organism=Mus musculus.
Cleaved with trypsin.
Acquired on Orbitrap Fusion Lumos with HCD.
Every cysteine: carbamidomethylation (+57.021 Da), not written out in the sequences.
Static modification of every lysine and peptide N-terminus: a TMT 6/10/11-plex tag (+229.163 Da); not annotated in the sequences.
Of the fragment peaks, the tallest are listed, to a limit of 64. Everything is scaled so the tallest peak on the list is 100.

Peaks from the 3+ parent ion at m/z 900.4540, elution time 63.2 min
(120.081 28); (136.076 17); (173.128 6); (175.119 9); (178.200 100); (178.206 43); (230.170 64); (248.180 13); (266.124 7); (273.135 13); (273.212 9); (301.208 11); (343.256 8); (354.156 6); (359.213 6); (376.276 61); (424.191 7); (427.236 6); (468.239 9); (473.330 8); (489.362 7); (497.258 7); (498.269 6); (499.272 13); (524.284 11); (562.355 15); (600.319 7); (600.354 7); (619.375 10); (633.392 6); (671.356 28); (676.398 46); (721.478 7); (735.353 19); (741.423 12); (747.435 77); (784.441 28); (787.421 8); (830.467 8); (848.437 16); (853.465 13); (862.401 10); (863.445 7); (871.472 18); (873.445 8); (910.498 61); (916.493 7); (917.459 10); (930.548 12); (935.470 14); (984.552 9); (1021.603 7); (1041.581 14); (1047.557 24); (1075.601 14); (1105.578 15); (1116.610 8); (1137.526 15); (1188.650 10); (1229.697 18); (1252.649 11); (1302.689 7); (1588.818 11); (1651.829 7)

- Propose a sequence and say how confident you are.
  AM[+15.9949]DTAISLGFNSAQHYAGGWK (prob. 90%)

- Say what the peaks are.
  imm F (120.081) | imm Y (136.076) | cleaved tag (230.170) | internal-QH (266.124) | a1 (273.212) | b1 (301.208) | y1 (376.276) | internal-SAQH (424.191) | b3-64 (499.272) | y7^2+ (524.284) | y2 (562.355) | b4-64 (600.319) | y3 (619.375) | b5-64 (671.356) | y4 (676.398) | b5 (735.353) | y5 (747.435) | b6-64 (784.441) | b6 (848.437) | b7-64 (871.472) | y6 (910.498) | b7-18 (917.459) | b7 (935.470) | b8-64 (984.552) | b9-64 (1041.581) | y7 (1047.557) | b9 (1105.578) | b10-64 (1188.650) | b10 (1252.649) | b11-64 (1302.689) | b14-64 (1588.818) | y13 (1651.829)

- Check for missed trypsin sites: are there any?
  None.

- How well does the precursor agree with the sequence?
  A theoretical m/z of 900.4599 puts the error at -6.6 ppm.

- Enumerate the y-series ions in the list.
  y1, y2, y3, y4, y5, y6, y7 and y13.